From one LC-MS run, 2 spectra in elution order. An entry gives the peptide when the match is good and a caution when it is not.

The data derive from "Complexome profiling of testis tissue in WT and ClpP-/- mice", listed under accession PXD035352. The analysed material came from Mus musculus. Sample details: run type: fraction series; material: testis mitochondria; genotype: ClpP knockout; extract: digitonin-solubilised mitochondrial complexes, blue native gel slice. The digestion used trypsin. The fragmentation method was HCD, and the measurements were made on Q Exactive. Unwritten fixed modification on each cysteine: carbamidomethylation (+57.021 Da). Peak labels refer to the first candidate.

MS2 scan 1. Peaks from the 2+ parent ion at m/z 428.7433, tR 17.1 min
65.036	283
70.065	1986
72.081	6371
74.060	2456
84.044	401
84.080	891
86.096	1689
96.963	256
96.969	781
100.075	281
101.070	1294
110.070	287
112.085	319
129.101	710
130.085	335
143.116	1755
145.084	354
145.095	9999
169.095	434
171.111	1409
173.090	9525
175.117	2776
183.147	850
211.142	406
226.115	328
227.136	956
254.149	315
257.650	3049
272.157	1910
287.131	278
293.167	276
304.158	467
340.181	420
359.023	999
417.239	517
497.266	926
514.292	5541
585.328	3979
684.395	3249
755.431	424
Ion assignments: no assignments
Peptide call: no confident match

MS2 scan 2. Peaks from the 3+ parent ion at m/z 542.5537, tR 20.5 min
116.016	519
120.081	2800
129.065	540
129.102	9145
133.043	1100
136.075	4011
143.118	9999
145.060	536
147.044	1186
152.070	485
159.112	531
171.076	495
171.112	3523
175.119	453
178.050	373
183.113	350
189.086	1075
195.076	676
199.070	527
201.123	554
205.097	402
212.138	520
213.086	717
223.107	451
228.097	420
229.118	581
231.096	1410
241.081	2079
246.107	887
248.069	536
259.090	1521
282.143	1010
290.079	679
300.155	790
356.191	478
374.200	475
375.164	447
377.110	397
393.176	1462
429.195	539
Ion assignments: no assignments
Peptide call: unassigned